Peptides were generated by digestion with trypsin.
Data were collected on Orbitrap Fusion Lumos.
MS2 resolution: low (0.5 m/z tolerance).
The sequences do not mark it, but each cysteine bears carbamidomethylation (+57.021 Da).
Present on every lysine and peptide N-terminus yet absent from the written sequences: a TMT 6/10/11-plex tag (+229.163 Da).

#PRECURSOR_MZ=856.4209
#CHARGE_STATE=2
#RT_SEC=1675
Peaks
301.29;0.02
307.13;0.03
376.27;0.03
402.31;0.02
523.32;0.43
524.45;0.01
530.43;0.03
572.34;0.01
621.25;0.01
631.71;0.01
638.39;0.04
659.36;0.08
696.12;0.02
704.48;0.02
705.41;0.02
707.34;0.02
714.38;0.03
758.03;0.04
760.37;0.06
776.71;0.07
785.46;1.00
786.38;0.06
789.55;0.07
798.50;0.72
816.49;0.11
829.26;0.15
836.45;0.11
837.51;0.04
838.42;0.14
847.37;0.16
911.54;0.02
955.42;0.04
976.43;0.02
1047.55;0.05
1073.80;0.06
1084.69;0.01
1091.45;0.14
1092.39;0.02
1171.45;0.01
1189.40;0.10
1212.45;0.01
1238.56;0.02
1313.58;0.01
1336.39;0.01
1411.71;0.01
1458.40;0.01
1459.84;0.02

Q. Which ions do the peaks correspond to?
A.
- 376.27: y1
- 402.31: b2
- 523.32: y2
- 524.45: y2 isotope
- 530.43: b3
- 638.39: y3
- 659.36: b4
- 760.37: b5
- 785.46: y4
- 786.38: y4 isotope
- 829.26: b6-H3PO4
- 847.37: precursor-H2O++
- 955.42: y6-H3PO4
- 976.43: b7-H3PO4
- 1084.69: y7-H3PO4
- 1091.45: b8-H3PO4
- 1092.39: b8-H3PO4 isotope
- 1171.45: b8-H2O
- 1189.40: b8
- 1238.56: b9-H3PO4
- 1313.58: y9-H3PO4

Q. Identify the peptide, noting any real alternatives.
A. ATQETS(ph)FDFK
Probability: 98%

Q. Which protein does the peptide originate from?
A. Nucleolus and neural progenitor protein (NEPRO, Q6NW34), residues 323 to 332.

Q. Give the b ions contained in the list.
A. b2, b3, b4, b5 and b8.

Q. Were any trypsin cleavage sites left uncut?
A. No missed cleavages.